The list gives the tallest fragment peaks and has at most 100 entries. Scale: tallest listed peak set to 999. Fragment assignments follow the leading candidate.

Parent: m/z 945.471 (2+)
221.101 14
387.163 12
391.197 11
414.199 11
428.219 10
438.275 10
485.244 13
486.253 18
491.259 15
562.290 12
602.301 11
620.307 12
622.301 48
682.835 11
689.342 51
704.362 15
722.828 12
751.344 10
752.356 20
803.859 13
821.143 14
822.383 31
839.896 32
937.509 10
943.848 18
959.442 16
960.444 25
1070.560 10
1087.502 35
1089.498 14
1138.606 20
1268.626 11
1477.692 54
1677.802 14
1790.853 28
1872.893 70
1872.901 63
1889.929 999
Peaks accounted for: 485.244 y3, 622.301 y4, 751.344 y5, 822.383 y6, 959.442 y7, 1087.502 y8, 1477.692 y11, 803.859 y12++, 1677.802 y13, 1790.853 y14, 1268.626 b11
First choice: VLAENYLQHAEHYFR, 0.99
PTMs: none
Chemical formula: C87H124N24O24
Explained intensity: 15%
Backbone bonds with an ion: 10 of 14
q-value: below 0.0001
Protein's organism: Caulobacter vibrioides

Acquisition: Material from Caulobacter vibrioides NA1000 was analysed. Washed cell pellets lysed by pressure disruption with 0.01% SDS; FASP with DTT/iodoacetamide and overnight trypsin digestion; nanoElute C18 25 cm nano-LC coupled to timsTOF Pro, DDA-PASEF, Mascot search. Recorded for this sample: strain: NA1000; material: whole cells. Digested with trypsin. Instrument of acquisition: timsTOF Pro.